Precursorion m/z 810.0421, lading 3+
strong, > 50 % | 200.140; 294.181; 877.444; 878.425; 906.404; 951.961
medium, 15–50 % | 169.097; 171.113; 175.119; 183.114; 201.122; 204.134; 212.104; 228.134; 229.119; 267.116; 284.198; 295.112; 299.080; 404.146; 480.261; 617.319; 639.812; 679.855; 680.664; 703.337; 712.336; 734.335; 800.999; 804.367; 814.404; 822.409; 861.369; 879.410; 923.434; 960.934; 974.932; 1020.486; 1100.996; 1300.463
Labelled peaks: [(294.181, "y2 +FK"), (480.261, "y3 +W"), (617.319, "y4 +H"), (679.855, "y11++"), (822.409, "y14++ +AVD"), (951.961, "y17++ +GSD"), (1020.486, "y18++ +H"), (680.664, "y18+++"), (229.119, "b2 +N[Deamidated]I"), (906.404, "b17++"), (974.932, "b18++ +H"), (201.122, "a2"), (804.367, "parent-NH3+++")]
Putative peptide: N[Deamidated]IC[Carbamidomethyl]HGSDAVDSANREIAHWFK (prob. 0.85)
Mods: deamidation on N1 and carbamidomethylation on C3
Molecular formula: C104H154N32O34S
Error: +0.8 ppm
From protein: Nucleoside diphosphate kinase (ndk-1, Q93576)
Location: 115-135
Taxon: Caenorhabditis elegans
Measured neutral mass: 2427.104 Da

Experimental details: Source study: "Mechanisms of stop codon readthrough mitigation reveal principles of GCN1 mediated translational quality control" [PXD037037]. Species listed for the study: Caenorhabditis elegans and Homo sapiens. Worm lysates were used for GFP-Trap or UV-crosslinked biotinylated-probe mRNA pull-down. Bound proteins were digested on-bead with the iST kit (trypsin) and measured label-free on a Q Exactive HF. Proteins were proteolysed with trypsin. The peptide ions were fragmented by HCD; the mass spectrometer was Q Exactive HF.